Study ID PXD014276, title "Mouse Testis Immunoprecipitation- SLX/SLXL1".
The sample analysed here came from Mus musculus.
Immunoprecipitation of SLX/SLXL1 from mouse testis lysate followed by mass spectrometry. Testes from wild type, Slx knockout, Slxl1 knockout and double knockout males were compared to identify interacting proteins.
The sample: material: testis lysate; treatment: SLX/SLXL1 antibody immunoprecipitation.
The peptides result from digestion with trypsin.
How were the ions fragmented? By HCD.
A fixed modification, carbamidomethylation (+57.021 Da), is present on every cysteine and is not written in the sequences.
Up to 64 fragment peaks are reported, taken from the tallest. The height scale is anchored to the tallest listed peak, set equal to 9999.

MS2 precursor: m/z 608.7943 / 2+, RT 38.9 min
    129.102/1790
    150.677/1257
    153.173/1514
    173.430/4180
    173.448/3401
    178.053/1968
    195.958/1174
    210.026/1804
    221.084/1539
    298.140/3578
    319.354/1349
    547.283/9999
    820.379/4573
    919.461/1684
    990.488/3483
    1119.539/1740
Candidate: PEAVGTDPSTSR
P(correct): 90%
Alternatives: -
Mods: none
Mass error: +0.7 ppm
Backbone bonds with an ion: 5 of 11
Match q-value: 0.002
From protein: Apoptotic chromatin condensation inducer in the nucleus (Acin1, Q9JIX8)
Location: 46-57
Taxon: Mus musculus
Cleavage: one end was not made by the enzyme
Residues whose order the peaks leave open: G5-D7, P8-R12
Ions assigned: 298.140: b3+, 547.283: y5+, 820.379: y8+, 919.461: y9+, 990.488: y10+, 1119.539: y11+